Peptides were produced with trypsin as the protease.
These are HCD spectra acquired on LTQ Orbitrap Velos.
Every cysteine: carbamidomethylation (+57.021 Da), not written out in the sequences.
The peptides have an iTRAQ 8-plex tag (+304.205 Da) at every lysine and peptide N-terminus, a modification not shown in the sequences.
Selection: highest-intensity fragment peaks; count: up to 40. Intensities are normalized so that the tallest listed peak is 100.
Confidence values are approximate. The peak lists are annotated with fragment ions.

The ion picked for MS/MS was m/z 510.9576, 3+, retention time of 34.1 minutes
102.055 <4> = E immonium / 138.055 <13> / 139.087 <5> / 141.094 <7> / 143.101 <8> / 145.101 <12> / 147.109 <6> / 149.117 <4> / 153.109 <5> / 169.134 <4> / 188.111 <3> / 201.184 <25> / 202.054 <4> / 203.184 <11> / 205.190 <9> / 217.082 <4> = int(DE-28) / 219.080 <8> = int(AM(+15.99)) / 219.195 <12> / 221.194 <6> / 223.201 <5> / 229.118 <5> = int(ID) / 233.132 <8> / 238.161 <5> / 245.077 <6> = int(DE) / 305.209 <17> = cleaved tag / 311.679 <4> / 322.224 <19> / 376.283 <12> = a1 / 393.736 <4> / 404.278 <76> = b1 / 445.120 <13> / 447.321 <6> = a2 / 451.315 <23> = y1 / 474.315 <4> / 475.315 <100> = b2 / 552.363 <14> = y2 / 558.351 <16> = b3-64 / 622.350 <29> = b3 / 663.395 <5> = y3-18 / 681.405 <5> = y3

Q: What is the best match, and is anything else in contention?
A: VAM(+15.99)IDETK
Probability correct: 99%

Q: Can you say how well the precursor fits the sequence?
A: m/z (calc) = 510.9601; error = -4.9 ppm.

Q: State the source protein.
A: MICOS complex subunit Mic60 (Immt, Q3KR86, Rattus norvegicus), residues 597 to 604.